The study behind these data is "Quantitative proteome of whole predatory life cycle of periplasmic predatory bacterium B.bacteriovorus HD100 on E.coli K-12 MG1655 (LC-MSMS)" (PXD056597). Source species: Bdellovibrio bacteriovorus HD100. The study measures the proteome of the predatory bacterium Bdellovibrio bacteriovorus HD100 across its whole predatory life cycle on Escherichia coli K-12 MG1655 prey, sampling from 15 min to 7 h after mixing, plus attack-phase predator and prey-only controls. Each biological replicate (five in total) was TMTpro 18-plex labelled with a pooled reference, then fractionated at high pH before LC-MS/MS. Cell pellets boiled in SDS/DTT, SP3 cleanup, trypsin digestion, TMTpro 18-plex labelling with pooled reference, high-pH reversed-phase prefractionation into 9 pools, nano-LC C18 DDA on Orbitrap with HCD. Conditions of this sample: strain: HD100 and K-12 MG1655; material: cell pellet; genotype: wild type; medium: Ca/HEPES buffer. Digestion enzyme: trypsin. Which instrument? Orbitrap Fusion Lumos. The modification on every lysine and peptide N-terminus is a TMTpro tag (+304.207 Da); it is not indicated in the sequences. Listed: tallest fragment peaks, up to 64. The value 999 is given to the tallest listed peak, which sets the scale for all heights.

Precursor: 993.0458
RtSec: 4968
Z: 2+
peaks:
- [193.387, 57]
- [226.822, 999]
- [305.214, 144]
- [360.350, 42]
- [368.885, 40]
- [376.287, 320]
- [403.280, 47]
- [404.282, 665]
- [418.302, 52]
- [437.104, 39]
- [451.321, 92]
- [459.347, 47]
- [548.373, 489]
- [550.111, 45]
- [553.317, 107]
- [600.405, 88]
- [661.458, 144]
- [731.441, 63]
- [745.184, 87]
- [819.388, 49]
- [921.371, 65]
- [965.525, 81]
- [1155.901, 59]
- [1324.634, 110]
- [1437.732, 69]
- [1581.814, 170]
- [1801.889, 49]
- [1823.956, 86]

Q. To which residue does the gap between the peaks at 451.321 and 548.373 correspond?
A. The separation is 97.052, consistent with proline (P) at residue mass 97.053.

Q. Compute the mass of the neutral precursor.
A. Take the m/z, subtract 1.00728, multiply what remains by 2, and you get 1984.077 Da.

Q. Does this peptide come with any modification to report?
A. No, there is none to report.

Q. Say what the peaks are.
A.
305.214 cleaved tag
376.287 a1
404.282 b1
451.321 y1
548.373 y2
600.405 b3
661.458 y3
731.441 b4
1324.634 b9
1437.732 b10
1581.814 y11

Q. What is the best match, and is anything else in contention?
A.
#1 VPVMFDSEDLPK - firm

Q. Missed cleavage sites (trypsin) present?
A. No.

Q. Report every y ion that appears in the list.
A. y1, y2, y3 and y11.